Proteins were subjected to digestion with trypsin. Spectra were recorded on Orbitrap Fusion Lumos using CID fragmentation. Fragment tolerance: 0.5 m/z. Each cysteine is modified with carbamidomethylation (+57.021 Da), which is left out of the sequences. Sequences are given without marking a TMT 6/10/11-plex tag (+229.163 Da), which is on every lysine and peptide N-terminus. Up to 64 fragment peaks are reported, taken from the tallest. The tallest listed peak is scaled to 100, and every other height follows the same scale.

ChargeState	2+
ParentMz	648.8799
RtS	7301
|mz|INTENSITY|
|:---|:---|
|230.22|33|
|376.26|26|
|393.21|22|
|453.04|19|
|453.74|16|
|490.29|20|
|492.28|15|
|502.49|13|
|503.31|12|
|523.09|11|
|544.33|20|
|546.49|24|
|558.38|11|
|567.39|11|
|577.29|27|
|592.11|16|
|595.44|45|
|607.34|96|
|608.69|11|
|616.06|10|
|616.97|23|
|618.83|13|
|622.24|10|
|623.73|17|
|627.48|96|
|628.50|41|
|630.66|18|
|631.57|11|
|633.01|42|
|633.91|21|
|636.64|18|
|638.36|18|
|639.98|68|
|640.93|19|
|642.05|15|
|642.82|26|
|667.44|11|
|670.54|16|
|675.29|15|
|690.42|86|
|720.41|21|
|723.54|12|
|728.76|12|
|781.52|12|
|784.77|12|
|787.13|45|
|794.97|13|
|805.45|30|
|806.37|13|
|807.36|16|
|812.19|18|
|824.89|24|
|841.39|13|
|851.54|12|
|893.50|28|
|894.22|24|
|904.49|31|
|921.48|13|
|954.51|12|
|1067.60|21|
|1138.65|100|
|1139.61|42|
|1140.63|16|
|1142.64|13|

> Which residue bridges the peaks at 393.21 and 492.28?
With a residue mass of 99.07, valine (V) matches the gap of 99.07.

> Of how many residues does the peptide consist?
Residues: 8.

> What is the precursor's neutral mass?
From (m/z − 1.00728) × 2 we get 1295.745 Da.

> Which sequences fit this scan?
YVDLSGGK [confident, 99%]

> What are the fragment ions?
b3+ 607.34, y5+ 690.42, parent-H2O++ 639.98, y7+ 904.49, y6+ 805.45, a7+ 893.50, y4+ 577.29, y1+ 376.26, b1+ 393.21, b4+ 720.41, y3+ 490.29, b5+ 807.36, b2+ 492.28, b7+ 921.48, y6+ 13C 806.37

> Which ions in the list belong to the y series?
y1, y3, y4, y5, y6 and y7.

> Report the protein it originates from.
Acylamino-acid-releasing enzyme (Apeh, P13676), residues 284 to 291.

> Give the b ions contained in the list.
b1, b2, b3, b4, b5 and b7.